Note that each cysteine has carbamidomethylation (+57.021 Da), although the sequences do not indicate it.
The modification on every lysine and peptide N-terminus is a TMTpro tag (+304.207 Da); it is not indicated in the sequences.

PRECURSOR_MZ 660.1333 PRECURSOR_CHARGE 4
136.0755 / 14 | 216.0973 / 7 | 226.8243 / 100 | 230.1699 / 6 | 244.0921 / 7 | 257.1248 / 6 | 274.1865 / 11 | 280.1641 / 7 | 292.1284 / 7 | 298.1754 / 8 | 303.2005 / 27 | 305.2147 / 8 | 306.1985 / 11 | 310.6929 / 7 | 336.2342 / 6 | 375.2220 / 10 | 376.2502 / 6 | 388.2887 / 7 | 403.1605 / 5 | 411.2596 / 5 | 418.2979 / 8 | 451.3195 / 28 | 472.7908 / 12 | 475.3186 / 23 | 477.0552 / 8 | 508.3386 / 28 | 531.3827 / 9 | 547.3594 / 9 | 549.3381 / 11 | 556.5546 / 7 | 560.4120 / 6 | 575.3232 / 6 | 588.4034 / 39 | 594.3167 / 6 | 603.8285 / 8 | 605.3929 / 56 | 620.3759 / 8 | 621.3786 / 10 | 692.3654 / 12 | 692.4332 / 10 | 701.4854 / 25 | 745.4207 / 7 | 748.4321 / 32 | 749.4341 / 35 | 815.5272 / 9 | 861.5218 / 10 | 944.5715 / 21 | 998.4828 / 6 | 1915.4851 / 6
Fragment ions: 451.3195 y1 +K, 508.3386 y2 +G, 605.3929 y3 +P, 303.2005 y3++, 475.3186 b2 +GI, 588.4034 b3 +I, 701.4854 b4 +L, 815.5272 b5 +N, 944.5715 b6 +E, 560.4120 a3, 280.1641 internal PSL-H2O, 298.1754 internal PSL, 411.2596 internal PSLI, 136.0755 immonium Y, 305.2147 tag ion
Best hit: GIILNEPSLIAYQQTSPGK - 0.99
Modified residues: only the fixed ones | Mass error: +0.2 ppm | Share of listed intensity explained: 42% | Bonds covered: 8 of 18 | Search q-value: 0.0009 | Organism: Bdellovibrio bacteriovorus | Precursor neutral mass: 2636.504 Da | Residues whose order the peaks leave open: G1-I2, P7-S16

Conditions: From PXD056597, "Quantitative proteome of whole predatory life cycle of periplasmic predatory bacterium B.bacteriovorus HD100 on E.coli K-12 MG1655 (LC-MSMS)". Origin (species): Bdellovibrio bacteriovorus HD100. Sample conditions: strain: HD100 and K-12 MG1655; material: cell pellet; genotype: wild type; medium: Ca/HEPES buffer. The sample was digested using trypsin. The instrument in this experiment was Orbitrap Fusion Lumos.